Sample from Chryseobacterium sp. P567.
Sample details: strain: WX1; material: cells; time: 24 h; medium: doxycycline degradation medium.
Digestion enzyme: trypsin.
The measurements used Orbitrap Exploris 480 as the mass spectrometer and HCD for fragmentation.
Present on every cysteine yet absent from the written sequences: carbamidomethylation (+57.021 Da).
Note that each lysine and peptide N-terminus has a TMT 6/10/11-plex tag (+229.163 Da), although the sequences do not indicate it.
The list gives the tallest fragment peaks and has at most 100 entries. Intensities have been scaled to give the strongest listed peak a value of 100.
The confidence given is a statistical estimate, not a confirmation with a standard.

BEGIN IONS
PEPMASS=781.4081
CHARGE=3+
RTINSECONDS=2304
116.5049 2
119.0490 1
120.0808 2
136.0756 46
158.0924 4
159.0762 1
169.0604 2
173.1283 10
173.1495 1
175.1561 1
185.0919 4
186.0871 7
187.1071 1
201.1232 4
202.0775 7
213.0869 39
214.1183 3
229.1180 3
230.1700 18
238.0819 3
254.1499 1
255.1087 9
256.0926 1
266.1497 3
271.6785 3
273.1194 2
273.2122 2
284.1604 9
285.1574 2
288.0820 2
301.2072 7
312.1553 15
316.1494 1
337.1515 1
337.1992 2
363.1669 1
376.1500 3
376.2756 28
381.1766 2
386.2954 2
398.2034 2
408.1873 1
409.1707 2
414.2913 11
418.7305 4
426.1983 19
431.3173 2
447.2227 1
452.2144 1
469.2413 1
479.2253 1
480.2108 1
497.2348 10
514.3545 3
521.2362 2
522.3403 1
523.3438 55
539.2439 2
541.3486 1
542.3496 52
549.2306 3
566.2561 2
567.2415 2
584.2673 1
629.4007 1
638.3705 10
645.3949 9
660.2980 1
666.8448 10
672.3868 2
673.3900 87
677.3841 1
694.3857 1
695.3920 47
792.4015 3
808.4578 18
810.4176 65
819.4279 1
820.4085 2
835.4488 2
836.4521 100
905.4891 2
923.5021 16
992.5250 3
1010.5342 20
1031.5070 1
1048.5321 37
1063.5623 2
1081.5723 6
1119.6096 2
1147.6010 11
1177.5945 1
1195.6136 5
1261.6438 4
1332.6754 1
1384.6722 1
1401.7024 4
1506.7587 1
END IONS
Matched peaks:
- 376.2756: y_1
- 523.3438: y_2
- 638.3705: y_3
- 695.3920: y_4
- 810.4176: y_5
- 923.5021: y_6
- 1010.5342: y_7
- 1081.5723: y_8
- 1195.6136: y_9
- 1506.7587: y_12
- 301.2072: b_1
- 414.2913: b_2
- 542.3496: b_3
- 673.3900: b_4
- 836.4521: b_5
- 1048.5321: b_7
- 1147.6010: b_8
- 1261.6438: b_9
- 1332.6754: b_10
- 677.3841: y_4-H2O
- 792.4015: y_5-H2O
- 905.4891: y_6-H2O
- 992.5250: y_7-H2O
- 1063.5623: y_8-H2O
- 1177.5945: y_9-H2O
- 819.4279: b_5-NH3
- 1031.5070: b_7-NH3
- 1401.7024: b_11-H2O
- 273.2122: a_1
- 386.2954: a_2
- 514.3545: a_3
- 645.3949: a_4
- 808.4578: a_5
- 1119.6096: a_8
- 158.0924: int NA-CO
- 159.0762: int AS
- 173.1283: int SI-CO
- 185.0919: int PD-CO
- 186.0871: int NA
- 201.1232: int SI
- 213.0869: int PD
- 214.1183: int VN
- 229.1180: int ID
- 255.1087: int NAS-H2O
- 273.1194: int NAS
- 285.1574: int VNA
- 288.0820: int DGD
- 312.1553: int PDV
- 316.1494: int SID
- 376.1500: int YPD
- 426.1983: int PDVN
- 497.2348: int PDVNA
- 584.2673: int PDVNAS
- 120.0808: immonium F
- 136.0756: immonium Y
- 230.1700: cleaved tag
Call: ALQMYPDVNASIDGDFK - 0.99
Modifications: only the fixed ones
Formula: C99[13C]8H166N22[15N]2O32S
Intensity explained: 90%
Backbone bonds with an ion: 15 of 16
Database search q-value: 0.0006
Neutral mass: 2341.202 Da
Order not shown by the fragments: P6-D7